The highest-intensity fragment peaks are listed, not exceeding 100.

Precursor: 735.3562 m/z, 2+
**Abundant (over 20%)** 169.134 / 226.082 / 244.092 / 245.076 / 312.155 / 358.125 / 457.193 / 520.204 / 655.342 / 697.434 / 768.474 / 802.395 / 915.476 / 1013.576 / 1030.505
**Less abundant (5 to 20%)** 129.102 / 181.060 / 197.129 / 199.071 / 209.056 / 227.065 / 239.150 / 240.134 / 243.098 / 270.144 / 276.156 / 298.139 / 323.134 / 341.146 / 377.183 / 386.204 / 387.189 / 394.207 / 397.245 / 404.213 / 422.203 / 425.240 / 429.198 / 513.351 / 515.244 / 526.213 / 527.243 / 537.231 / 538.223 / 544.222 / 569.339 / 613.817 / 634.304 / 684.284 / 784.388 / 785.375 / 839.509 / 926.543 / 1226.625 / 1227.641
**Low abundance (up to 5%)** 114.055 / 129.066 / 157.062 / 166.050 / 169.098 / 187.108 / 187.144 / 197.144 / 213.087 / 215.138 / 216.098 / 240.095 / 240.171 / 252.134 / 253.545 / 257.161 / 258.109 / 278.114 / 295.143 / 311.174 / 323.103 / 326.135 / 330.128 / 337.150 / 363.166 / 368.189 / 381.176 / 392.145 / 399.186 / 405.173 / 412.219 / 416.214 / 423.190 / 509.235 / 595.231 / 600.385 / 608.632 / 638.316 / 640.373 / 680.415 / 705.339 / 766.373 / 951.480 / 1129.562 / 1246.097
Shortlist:
  ENPVDLPATEQKE [confident, 99%]
Mods: none
Calculated mass: 1468.7046 Da
Species: Homo sapiens
Order not fixed by the main ion series: E1-N2, T9-E10, K12-E13
Identified fragments: a2 at 216.098; b2-H2O at 226.082; b2-NH3 at 227.065; b2 at 244.092; int(PAT-H2O) at 252.134; int(PAT) at 270.144; y2 at 276.156; int(NPV) at 311.174; int(PVD) at 312.155; b3-H2O at 323.134; b3 at 341.146; y3-H2O at 386.204; y3-NH3 at 387.189; int(PATE) at 399.186; y3 at 404.213; b4-H2O at 422.203; b4-NH3 at 423.190; int(PVDL) at 425.240; y4-H2O at 515.244; int(PATEQ) at 527.243; b5-H2O at 537.231; y11^2 at 613.817; y5 at 634.304; int(PATEQK) at 655.342; y6 at 705.339; y7-H2O at 784.388; y7 at 802.395; y8 at 915.476; y9 at 1030.505; y10 at 1129.562; y11 at 1226.625

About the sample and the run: The analysed material came from Homo sapiens. Fragmentation mode: HCD.